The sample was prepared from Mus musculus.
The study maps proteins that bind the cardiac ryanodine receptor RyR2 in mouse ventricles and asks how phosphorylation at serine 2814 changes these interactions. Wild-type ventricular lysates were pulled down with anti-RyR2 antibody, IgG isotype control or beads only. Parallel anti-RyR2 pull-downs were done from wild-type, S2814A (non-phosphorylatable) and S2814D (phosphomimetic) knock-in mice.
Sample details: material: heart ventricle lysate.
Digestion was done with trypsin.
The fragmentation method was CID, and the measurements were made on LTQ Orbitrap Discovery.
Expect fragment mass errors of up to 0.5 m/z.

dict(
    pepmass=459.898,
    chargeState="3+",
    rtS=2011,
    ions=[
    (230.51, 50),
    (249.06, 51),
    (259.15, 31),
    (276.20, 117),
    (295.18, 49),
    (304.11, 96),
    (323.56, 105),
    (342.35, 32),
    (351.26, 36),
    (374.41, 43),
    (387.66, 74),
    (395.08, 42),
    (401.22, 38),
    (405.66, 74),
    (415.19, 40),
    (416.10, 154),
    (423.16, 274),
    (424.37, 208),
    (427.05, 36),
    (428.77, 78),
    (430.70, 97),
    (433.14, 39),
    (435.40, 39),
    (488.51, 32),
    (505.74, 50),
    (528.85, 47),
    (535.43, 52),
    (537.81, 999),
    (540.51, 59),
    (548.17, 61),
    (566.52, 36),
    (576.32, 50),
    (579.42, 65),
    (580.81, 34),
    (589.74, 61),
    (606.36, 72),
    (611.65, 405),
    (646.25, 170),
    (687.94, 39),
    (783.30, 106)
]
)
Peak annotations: 646.25 = y5, 323.56 = y5++, 783.30 = y6 +H, 537.81 = y8++ +YQ, 611.65 = y9++ +F, 304.11 = b2 +[Carbamidomethyl]-VF, 415.19 = b6++, 276.20 = a2
Candidate: [Carbamidomethyl]-VFYQHPNLM[Oxidation]R
Conf.: probable
Mods: carbamidomethylation on the N-terminus and oxidation on M9 | Elemental formula: C62H92N18O16S | Calculated mass: 1376.6659 Da | Share of listed intensity explained: 49% | Backbone bonds with an ion: 5 of 9 | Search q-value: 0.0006 | Measured neutral mass: 1376.672 Da